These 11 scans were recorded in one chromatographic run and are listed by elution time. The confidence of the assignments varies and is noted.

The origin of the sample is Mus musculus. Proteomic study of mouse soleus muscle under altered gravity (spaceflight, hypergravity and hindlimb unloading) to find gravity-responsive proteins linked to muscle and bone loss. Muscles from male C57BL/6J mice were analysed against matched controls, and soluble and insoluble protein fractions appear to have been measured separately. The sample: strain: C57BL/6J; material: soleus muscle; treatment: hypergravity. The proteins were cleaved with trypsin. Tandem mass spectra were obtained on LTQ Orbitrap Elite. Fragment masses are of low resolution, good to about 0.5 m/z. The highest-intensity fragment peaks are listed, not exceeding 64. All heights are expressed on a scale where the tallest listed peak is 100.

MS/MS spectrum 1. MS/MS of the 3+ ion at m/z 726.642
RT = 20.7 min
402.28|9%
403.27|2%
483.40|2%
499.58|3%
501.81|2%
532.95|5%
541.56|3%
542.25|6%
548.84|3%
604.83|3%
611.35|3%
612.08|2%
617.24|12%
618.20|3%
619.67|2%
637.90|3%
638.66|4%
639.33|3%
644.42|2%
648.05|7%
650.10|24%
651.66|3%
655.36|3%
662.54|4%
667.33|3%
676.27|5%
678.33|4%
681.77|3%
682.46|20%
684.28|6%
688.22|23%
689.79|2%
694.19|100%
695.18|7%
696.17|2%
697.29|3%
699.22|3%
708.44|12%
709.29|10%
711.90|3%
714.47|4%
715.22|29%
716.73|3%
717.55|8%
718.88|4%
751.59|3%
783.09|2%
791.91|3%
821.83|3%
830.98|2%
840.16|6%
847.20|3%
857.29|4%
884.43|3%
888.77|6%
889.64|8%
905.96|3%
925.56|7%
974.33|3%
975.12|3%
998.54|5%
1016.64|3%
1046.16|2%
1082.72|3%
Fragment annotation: no assignments
Peptide candidates: none found

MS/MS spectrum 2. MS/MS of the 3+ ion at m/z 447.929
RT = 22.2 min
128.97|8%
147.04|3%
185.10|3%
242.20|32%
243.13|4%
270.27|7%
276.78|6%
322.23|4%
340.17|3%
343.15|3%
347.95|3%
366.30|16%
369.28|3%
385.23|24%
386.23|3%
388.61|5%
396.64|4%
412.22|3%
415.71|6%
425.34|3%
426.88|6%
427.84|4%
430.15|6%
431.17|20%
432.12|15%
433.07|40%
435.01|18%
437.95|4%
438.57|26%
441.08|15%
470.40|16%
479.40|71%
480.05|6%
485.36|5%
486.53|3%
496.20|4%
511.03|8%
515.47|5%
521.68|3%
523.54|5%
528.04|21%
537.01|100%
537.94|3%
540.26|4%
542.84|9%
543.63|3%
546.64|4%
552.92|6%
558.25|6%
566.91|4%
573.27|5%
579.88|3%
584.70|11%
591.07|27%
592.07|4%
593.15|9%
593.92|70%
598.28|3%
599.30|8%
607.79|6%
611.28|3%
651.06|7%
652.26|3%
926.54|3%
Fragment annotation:
147.04  y1 +K
366.30  y7²⁺
431.17  y8²⁺ +E
479.40  y9²⁺ +P
537.01  y10²⁺ +D
270.27  b2 +(cam)-VL
385.23  b3 +D
611.28  b5 +PE
470.40  y9-H2O²⁺
528.04  y10-H2O²⁺
242.20  a2
584.70  y11-H2O²⁺ or y11-NH3²⁺
593.15  y11²⁺ or b5-H2O
386.23  b3 M+1
Peptide candidates:
#1 (cam)-VLDPEGKGTIKK, fair, 70%

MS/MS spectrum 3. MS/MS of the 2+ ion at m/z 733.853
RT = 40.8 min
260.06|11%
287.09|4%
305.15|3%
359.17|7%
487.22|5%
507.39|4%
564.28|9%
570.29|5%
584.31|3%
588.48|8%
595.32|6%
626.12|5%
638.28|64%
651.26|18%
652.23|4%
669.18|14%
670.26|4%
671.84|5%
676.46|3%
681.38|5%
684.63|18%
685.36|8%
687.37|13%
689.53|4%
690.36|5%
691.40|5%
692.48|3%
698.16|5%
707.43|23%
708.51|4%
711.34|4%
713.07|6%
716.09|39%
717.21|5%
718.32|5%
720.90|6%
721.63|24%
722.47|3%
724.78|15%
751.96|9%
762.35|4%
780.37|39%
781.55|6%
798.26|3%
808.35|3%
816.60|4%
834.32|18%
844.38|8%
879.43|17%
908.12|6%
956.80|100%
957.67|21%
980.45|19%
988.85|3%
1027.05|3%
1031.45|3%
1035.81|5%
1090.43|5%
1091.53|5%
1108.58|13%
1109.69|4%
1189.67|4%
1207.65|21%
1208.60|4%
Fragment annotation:
507.39  y4
564.28  y5 +G
651.26  y6 +S
780.37  y7 +E
879.43  y8 +V
980.45  y9 +T
1108.58  y10 +Q
1207.65  y11 +V
684.63  y12²⁺ +C(cam)
260.06  b2 +VC(cam)
359.17  b3 +V
487.22  b4 +Q
687.37  b6 +TV
1031.45  b10
762.35  y7-H2O
1090.43  y10-H2O
1091.53  y10-NH3
1189.67  y11-H2O
570.29  b5-H2O
724.78  precursor-H2O²⁺
652.23  y6 M+1
781.55  y7 M+1
1109.69  y10 M+1
1208.60  y11 M+1
Peptide candidates:
#1 VC(cam)VQTVESGAM(cam)TK, tentative, 50%
#2 VC(cam)VQTVESGAMTK(cam), speculative, 25%
The peaks do not settle the modification site.

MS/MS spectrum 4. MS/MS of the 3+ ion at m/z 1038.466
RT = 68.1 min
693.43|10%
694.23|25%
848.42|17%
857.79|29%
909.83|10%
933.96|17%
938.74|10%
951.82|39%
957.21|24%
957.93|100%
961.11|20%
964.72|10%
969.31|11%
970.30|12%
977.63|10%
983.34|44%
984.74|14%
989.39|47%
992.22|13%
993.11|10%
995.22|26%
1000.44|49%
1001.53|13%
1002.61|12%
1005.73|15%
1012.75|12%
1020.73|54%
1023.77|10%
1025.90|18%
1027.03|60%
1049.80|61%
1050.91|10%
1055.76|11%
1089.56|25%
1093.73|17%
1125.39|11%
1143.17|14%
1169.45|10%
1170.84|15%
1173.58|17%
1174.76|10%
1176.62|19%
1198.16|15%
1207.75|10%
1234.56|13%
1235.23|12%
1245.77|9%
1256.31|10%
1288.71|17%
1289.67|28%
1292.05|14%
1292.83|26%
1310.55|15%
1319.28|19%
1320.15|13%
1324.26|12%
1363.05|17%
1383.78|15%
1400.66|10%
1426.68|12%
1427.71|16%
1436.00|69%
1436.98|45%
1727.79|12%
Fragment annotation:
1089.56  y10
1176.62  y11 +S
1289.67  y12 +L
857.79  y16²⁺
951.82  y18²⁺ +ST
1400.66  b14
1727.79  b17 +PTE
969.31  b19²⁺ +PL
1235.23  b26-H3PO4²⁺
Peptide candidates:
#1 S(ph)NSVDTGPSSSLSTPTEPLSPTSSLGEERN, speculative, 25%
#2 SNS(ph)VDTGPSSSLSTPTEPLSPTSSLGEERN, speculative, 10%
#3 SNSVDTGPS(ph)SSLSTPTEPLSPTSSLGEERN, speculative, 10%
#4 SNSVDT(ph)GPSSSLSTPTEPLSPTSSLGEERN, speculative, 10%
The peaks do not settle the modification site.

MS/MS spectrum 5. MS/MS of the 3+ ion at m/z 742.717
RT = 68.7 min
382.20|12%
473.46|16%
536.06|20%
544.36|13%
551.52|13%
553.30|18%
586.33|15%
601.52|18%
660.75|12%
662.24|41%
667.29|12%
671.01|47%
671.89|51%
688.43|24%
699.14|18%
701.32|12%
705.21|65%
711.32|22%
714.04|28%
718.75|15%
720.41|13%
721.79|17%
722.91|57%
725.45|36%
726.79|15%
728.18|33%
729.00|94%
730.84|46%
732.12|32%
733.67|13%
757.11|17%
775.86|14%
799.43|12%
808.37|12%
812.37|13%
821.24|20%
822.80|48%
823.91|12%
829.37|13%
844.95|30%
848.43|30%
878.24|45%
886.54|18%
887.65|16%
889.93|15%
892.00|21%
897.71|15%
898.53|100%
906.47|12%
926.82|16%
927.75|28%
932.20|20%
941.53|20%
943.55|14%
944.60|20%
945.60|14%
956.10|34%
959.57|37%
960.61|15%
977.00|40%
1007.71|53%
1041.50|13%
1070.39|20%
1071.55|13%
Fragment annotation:
551.52  y4
688.43  y5 +H
959.57  y8 +GTI
671.01  y12²⁺
728.18  y13²⁺ +D
757.11  y14²⁺ +G
821.24  y15²⁺ +K
671.89  y18³⁺ +C(cam)VL
473.46  b4
586.33  b5 +L
886.54  b8 +KGD
943.55  b9 +G
941.53  y8-H2O
960.61  y8 M+1
Peptide candidates:
#1 (carb)-AVC(cam)VLKGDGPVQGTIHFEQK, tentative, 50%
#2 AVC(cam)VLK(carb)GDGPVQGTIHFEQK, speculative, 20%
The peaks do not settle the modification site.

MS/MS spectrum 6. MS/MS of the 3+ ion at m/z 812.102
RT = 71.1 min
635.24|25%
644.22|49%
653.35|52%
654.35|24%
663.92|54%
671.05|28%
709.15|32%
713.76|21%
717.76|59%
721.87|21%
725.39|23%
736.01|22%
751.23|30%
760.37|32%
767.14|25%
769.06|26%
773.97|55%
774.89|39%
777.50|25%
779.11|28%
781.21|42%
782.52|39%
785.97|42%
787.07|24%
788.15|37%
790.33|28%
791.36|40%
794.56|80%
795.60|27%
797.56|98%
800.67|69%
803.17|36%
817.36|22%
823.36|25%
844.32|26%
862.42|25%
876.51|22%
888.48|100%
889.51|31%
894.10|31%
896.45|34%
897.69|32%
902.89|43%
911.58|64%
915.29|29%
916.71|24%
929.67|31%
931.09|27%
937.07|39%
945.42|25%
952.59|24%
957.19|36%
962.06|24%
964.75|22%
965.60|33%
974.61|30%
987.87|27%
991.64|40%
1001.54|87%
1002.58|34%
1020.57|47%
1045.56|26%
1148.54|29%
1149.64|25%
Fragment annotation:
817.36  y7
888.48  y8 +A
1001.54  y9 +L
1148.54  y10 +F
653.35  b6
644.22  b11²⁺
717.76  b12²⁺ +F
773.97  b13²⁺ +L
654.35  b6 M+1
889.51  y8 M+1
1002.58  y9 M+1
1149.64  y10 M+1
Peptide candidates:
#1 (cam)-GVSRPVKYVNEFLAPALC(cam)TQK, speculative, 35%

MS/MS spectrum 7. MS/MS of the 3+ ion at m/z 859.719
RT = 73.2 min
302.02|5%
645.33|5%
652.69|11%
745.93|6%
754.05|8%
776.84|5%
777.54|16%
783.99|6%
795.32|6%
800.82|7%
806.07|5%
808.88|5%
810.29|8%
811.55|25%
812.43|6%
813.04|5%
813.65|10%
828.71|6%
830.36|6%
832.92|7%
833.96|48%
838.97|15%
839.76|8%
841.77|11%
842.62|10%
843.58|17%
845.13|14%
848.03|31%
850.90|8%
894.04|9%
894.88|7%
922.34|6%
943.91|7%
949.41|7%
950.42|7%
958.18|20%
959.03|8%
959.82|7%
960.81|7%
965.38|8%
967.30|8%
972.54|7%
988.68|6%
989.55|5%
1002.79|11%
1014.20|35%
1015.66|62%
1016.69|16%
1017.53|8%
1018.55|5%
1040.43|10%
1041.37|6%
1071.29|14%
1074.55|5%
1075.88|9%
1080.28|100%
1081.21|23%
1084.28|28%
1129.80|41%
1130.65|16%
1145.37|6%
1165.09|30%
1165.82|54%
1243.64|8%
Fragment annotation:
894.04  y13²⁺
958.18  y14²⁺ +Q
1015.66  y15²⁺ +D
1080.28  y16²⁺ +E
1129.80  y17²⁺ +V
1165.09  y18²⁺ +A
645.33  b6-H2O
Peptide candidates:
#1 FTAVEDQYYC(cam)VDC(cam)YK(cam)NFVAK, speculative, 15%
#2 FTAVEDQYYC(cam)VD(cam)C(cam)YKNFVAK, speculative, 10%
#3 FTAVED(cam)QYYC(cam)VDC(cam)YKNFVAK, speculative, 5%
The peaks do not settle the modification site.

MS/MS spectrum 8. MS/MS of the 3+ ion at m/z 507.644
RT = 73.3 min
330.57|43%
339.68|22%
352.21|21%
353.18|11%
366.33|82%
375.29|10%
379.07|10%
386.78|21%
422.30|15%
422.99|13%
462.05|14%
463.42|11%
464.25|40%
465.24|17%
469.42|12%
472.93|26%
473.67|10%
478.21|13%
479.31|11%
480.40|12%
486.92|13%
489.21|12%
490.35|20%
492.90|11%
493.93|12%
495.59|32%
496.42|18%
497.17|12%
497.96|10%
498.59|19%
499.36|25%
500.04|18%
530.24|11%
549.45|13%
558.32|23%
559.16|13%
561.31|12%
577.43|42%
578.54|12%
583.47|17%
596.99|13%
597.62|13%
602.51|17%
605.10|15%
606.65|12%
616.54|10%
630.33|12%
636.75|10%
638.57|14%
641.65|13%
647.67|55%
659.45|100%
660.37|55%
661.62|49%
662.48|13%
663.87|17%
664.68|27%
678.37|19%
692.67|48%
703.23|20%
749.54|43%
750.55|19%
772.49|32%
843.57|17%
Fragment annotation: no assignments
Peptide candidates: not identified

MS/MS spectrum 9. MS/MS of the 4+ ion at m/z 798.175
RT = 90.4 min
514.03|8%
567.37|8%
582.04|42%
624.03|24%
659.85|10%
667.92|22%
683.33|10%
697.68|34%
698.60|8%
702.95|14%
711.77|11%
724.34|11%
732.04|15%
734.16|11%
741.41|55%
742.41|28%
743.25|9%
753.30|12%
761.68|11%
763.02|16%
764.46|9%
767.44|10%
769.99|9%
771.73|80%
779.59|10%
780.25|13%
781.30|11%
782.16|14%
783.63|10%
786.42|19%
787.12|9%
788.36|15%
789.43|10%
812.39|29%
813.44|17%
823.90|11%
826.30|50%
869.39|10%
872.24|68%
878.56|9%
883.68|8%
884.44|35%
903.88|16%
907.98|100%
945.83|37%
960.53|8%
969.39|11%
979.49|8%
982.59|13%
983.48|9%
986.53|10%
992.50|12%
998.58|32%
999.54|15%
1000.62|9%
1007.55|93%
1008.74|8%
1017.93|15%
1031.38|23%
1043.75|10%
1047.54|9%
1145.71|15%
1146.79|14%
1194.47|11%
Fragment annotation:
872.24  y16²⁺
582.04  y16³⁺
1043.75  y19²⁺ +DDL
1007.55  y29³⁺
667.92  b14²⁺
724.34  b15²⁺ +L
Peptide candidates:
#1 VADALANAAGHLDDLPGALSALSDLHAH(cam)KLR, speculative, 15%
#2 VADALANAAGHLDDLPGALSALSDLHAHK(cam)LR, speculative, 15%
#3 VADALANAAGHLDDLPGALSALSD(cam)LHAHKLR, speculative, 5%
#4 VADALANAAGHLDDLPGALSALSDLH(cam)AHKLR, speculative, 5%
The peaks do not settle the modification site.

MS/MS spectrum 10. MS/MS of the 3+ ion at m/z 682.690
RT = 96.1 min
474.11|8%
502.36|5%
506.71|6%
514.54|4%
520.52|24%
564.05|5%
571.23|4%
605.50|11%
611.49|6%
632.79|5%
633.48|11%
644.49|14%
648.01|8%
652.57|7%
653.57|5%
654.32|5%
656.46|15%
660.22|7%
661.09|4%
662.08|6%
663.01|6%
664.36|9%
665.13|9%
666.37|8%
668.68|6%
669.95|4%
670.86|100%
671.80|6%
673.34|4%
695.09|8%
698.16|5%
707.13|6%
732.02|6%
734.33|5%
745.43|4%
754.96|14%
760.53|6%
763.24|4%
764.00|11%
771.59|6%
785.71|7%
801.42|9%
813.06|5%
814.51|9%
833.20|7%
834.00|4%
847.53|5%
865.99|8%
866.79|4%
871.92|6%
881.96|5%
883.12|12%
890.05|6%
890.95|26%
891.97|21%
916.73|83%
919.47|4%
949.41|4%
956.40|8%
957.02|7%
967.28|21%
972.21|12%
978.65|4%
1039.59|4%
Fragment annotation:
644.49  y5
814.51  y7 +AV
656.46  y12²⁺
633.48  b6
919.47  b9 +TNA
883.12  y17-H2O²⁺
605.50  a6
520.52  y9²⁺ or b5
Peptide candidates:
#1 DFASVLTNASPQAVNLLER with an M+1 precursor, speculative, 15%
#2 DFASVLTNASPQ(deam)AVNLLER, speculative, 10%
#3 DFASVLTN(deam)ASPQAVNLLER, speculative, 10%

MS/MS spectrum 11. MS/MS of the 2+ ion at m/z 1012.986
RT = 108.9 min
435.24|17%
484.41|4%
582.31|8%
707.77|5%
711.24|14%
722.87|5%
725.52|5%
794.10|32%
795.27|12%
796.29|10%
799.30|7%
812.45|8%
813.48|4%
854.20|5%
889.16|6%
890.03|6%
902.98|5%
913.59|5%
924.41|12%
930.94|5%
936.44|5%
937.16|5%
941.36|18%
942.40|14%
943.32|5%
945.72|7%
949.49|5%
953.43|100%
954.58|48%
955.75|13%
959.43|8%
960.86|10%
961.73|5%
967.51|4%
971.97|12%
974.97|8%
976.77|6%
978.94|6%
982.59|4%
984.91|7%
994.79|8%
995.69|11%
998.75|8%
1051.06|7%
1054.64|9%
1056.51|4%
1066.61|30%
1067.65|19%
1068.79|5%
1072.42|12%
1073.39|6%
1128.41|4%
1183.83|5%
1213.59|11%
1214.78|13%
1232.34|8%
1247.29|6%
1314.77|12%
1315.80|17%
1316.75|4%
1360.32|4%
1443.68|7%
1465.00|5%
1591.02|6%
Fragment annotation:
484.41  y4
725.52  y6 +LQ
953.43  y8 +PM
1066.61  y9 +L
1213.59  y10 +F
1314.77  y11 +T
1443.68  y12 +E
1591.02  y13 +F
435.24  b3 +(cam)-MMD
582.31  b4 +F
711.24  b5 +E
812.45  b6 +T
959.43  b7 +F
1072.42  b8 +L
936.44  y8-NH3
794.10  b6-H2O
941.36  b7-H2O
795.27  b6-H2O M+1
813.48  b6 M+1
954.58  y8 M+1
1067.65  y9 M+1
1073.39  b8 M+1
Peptide candidates:
#1 (cam)-MMDFETFLPMLQHISK, tentative, 45%
#2 M(cam)MDFETFLPMLQHISK, speculative, 10%
#3 MM(cam)DFETFLPMLQHISK, speculative, 10%
#4 MMD(cam)FETFLPMLQHISK, speculative, 5%
The peaks do not settle the modification site.